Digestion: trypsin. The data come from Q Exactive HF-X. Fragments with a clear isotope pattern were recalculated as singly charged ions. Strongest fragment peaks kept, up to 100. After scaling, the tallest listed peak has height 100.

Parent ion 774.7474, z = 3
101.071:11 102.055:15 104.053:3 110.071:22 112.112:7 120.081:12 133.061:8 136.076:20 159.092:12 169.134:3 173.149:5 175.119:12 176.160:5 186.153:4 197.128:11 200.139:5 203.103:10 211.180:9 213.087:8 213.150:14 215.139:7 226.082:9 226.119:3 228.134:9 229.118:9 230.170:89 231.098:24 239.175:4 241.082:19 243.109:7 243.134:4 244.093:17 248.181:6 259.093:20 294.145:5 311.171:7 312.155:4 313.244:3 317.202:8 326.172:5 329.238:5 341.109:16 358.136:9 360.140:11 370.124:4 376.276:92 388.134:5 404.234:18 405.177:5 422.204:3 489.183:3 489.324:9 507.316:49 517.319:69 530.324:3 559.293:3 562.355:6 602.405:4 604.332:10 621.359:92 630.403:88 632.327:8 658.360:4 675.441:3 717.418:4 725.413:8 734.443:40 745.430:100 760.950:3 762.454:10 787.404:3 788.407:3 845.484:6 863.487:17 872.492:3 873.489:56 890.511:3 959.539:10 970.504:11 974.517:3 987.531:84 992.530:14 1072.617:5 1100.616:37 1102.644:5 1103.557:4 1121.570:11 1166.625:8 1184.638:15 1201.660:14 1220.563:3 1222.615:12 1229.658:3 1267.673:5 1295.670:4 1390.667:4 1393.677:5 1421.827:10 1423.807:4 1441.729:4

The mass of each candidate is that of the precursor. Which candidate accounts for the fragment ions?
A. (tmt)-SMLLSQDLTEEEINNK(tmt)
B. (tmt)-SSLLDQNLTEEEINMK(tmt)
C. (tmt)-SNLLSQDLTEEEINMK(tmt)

B - (tmt)-SSLLDQNLTEEEINMK(tmt). The b and y ion matches total 2 for A, 17 for B and 13 for C.

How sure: 0.99
Fragment ions: 101.071 (Imm-Q), 102.055 (Imm-E), 104.053 (Imm-M), 197.128 (int(LT-18)), 200.139 (int(NL-28)), 203.103 (int(TE-28)), 213.087 (int(TE-18)), 215.139 (int(LT)), 228.134 (int(NL)), 229.118 (int(LD)), 230.170 (whole tag), 231.098 (int(TE)), 241.082 (int(EE-18)), 243.109 (int(QN)), 243.134 (int(EI)), 244.093 (int(DQ)), 259.093 (int(EE)), 317.202 (b1), 358.136 (int(DQN)), 360.140 (int(TEE)), 370.124 (int(EEE-18)), 376.276 (y1), 388.134 (int(EEE)), 404.234 (b2), 489.183 (int(TEEE)), 489.324 (a3), 507.316 (y2), 517.319 (b3), 602.405 (a4), 604.332 (y3-17), 621.359 (y3), 630.403 (b4), 717.418 (y4-17), 734.443 (y4), 745.430 (b5), 863.487 (y5), 873.489 (b6), 959.539 (a7), 970.504 (b7-17), 974.517 (y6-18), 987.531 (b7), 992.530 (y6), 1072.617 (a8), 1100.616 (b8), 1103.557 (y7-18), 1121.570 (y7), 1184.638 (b9-17), 1201.660 (b9), 1222.615 (y8), 1441.729 (b11-18)